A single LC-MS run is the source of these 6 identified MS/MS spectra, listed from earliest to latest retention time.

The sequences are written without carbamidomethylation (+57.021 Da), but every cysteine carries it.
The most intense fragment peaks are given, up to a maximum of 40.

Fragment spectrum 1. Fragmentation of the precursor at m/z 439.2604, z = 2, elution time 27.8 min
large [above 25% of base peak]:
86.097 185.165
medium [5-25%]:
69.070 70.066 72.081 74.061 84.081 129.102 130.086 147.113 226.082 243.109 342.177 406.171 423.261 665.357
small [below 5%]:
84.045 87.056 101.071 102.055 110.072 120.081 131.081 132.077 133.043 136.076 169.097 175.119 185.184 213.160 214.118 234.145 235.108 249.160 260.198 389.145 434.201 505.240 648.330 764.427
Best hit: IVNQYIK - 99%
PTMs: none | Bond coverage: 5 of 6 | Precursor neutral mass: 876.506 Da | Stretches of unproven order: N3-Q4
Assigned peaks: imm. V at 72.081, imm. Q-NH3 at 84.045, imm. K-NH3 at 84.081, imm. L/I at 86.097, imm. N at 87.056, imm. Q at 101.071, y1-H2O at 129.102, y1-NH3 at 130.086, imm. Y at 136.076, y1 at 147.113, a2 at 185.165, b2 at 213.160, internal-VN at 214.118, internal-NQ at 243.109, y2 at 260.198, internal-VNQ at 342.177, internal-NQY at 406.171, y3 at 423.261, internal-VNQY at 505.240, y5-NH3 at 648.330, y5 at 665.357, y6 at 764.427

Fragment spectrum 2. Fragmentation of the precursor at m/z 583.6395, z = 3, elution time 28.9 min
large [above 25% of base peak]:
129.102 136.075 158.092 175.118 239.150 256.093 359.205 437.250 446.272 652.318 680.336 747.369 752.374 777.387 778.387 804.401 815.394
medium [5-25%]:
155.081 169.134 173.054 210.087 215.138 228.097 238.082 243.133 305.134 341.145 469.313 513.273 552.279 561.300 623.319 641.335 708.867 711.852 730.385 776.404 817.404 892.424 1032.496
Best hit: VRAGEQYIDRDLASR - 99%
PTMs: none | Bond coverage: 10 of 14 | Precursor neutral mass: 1747.897 Da | Stretches of unproven order: V1-R2, G4-E5, I8-D9, A13-S14
Assigned peaks: imm. Y at 136.075, y1-NH3 at 158.092, y1 at 175.118, b2-NH3 at 239.150, y6^2 at 359.205, y4 at 446.272, b5 at 513.273, y5 at 561.300, b6-H2O at 623.319, b6 at 641.335, b11^2 at 652.318, b12^2 at 708.867, y12^2 at 711.852, y13^2 at 747.369, a7 at 776.404, b7 at 804.401, y7-NH3 at 815.394, b9 at 1032.496

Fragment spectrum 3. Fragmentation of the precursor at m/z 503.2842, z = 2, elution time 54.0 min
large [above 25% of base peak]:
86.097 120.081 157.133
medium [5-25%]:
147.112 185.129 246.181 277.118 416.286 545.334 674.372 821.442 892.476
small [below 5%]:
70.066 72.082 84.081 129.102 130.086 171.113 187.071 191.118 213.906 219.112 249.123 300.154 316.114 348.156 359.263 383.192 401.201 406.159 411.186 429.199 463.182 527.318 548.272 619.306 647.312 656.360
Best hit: IAFEEGLVK - 99%
PTMs: none | Bond coverage: 8 of 8 | Precursor neutral mass: 1004.554 Da | Stretches of unproven order: none
Assigned peaks: imm. V at 72.082, imm. K-NH3 at 84.081, imm. L/I at 86.097, imm. F at 120.081, y1-H2O at 129.102, y1-NH3 at 130.086, y1 at 147.112, a2 at 157.133, internal-GL at 171.113, b2 at 185.129, internal-EG at 187.071, internal-AF-CO at 191.118, internal-AF at 219.112, y2 at 246.181, internal-FE-CO at 249.123, internal-FE at 277.118, internal-EGL at 300.154, internal-EEG at 316.114, internal-AFE at 348.156, y3 at 359.263, internal-FEE at 406.159, y4 at 416.286, internal-EEGL at 429.199, internal-FEEG at 463.182, y5-H2O at 527.318, y5 at 545.334, a6 at 619.306, b6 at 647.312, y6-H2O at 656.360, y6 at 674.372, y7 at 821.442, y8 at 892.476

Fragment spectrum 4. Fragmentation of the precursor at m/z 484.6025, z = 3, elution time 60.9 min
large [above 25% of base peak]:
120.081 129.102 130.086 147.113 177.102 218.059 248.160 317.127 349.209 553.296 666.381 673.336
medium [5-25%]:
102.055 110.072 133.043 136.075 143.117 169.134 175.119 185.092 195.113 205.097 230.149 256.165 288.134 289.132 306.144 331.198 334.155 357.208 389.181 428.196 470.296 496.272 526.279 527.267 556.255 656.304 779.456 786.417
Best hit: CGVKVEILGFTTK - 99%
PTMs: only the fixed ones | Bond coverage: 9 of 12 | Precursor neutral mass: 1450.786 Da | Stretches of unproven order: C1-G2, K4-E6
Assigned peaks: imm. E at 102.055, imm. F at 120.081, y1-H2O at 129.102, y1-NH3 at 130.086, a1 at 133.043, y1 at 147.113, internal-GF-CO at 177.102, internal-GF at 205.097, b2 at 218.059, y2-H2O at 230.149, y2 at 248.160, internal-GFT-H2O at 288.134, a3 at 289.132, internal-GFT at 306.144, b3 at 317.127, y3-H2O at 331.198, y3 at 349.209, b4-NH3 at 428.196, internal-KVEI at 470.296, y4 at 496.272, b5-H2O at 526.279, b5-NH3 at 527.267, y5 at 553.296, b6-NH3 at 656.304, y6 at 666.381, b6 at 673.336, b7 at 786.417

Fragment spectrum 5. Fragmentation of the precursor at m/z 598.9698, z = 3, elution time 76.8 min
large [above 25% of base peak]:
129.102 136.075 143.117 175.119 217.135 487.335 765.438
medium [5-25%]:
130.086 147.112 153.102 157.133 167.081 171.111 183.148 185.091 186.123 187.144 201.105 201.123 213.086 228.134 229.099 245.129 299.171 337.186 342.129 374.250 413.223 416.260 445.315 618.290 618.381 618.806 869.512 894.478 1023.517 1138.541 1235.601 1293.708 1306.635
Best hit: FPMLAPDEEFMLAKR - 99%
PTMs: none | Bond coverage: 11 of 14 | Precursor neutral mass: 1793.888 Da | Stretches of unproven order: F1-P2, M3-L4, A13-K14
Assigned peaks: y1 at 175.119, a2 at 217.135, b2 at 245.129, internal-PDE at 342.129, y3 at 374.250, y4 at 487.335, y5 at 618.381, y6 at 765.438, y7 at 894.478, y8 at 1023.517, y9 at 1138.541, y10 at 1235.601, y11 at 1306.635

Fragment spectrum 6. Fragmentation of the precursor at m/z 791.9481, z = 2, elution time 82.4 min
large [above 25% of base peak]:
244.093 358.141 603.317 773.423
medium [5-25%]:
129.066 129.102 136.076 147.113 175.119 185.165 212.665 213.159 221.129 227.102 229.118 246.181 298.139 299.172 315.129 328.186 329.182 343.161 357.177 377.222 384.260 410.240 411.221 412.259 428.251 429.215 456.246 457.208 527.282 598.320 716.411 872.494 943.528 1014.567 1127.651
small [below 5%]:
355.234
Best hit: GADLVIAAVGIPEMVK - 99%
PTMs: none | Bond coverage: 12 of 15 | Precursor neutral mass: 1581.882 Da | Stretches of unproven order: G1-A2, G10-I11, P12-E13
Assigned peaks: b2 at 129.066, y1-H2O at 129.102, y1 at 147.113, internal-LV-CO at 185.165, internal-LV at 213.159, internal-PE at 227.102, internal-DL at 229.118, b3 at 244.093, y2 at 246.181, internal-AAVG at 299.172, internal-DLV at 328.186, a4 at 329.182, internal-VIAA at 355.234, b4 at 357.177, internal-PEM at 358.141, y3 at 377.222, a5 at 428.251, b5 at 456.246, internal-PEMV at 457.208, y5 at 603.317, y7 at 773.423, y8 at 872.494, y9 at 943.528, y10 at 1014.567, y11 at 1127.651

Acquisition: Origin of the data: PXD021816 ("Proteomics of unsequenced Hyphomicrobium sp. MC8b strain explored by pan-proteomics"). Material from Hyphomicrobium sp. MC8b was analysed. The sample: strain: MC8b; material: cells; medium: mineral minimal medium; time: exponential phase; genome: PRJEB40967. The sample was digested using trypsin. Instrument | Q Exactive HF.